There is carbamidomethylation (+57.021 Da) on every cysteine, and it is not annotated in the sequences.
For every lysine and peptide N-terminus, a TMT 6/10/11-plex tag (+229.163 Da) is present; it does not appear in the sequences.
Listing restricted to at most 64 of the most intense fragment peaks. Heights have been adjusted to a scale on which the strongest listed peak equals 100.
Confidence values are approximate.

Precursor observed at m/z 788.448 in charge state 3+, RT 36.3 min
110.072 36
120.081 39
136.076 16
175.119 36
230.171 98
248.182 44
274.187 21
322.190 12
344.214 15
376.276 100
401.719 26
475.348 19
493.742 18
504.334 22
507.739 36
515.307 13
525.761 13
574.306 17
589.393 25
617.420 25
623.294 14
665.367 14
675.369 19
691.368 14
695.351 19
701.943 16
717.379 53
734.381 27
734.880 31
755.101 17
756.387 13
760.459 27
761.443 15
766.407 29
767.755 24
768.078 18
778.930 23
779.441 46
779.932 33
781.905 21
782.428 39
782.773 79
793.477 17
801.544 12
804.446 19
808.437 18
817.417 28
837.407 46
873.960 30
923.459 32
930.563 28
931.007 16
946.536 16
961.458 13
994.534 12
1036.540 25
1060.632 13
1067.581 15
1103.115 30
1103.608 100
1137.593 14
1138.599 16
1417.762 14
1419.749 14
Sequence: NQSLCEKDEALLQK
Confidence in the match: 99%
PTMs: only the fixed ones | Elemental formula: C93[13C]12H178N23[15N]3O32S | Bonds covered: 9 of 13 | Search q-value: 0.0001 | Source protein: Golgin subfamily A member 1 (Golga1, A6JEW1) | Residues: 511-524 | Organism: Rattus norvegicus
What each peak is: y1 (376.276); y2 (504.334); y3 (617.420); y5 (801.544); y8^2 (701.943); y12^2 (946.536); b1 (344.214); b6 (961.458); b8^2 (717.379); b9^2 (781.905); b10^2 (817.417); b11^2 (873.960); b13^2 (994.534); parent-NH3^3 (782.773); cleaved tag (230.171)

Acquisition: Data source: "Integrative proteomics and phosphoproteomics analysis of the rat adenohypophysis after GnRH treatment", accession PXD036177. The biological source of the sample is Rattus norvegicus. Sample conditions: material: adenohypophysis; multiplexed conditions: negative control and GnRH (gonadorelin) treated. Digestion was done with trypsin. Instrument used: Q Exactive HF. Fragmentation used: HCD.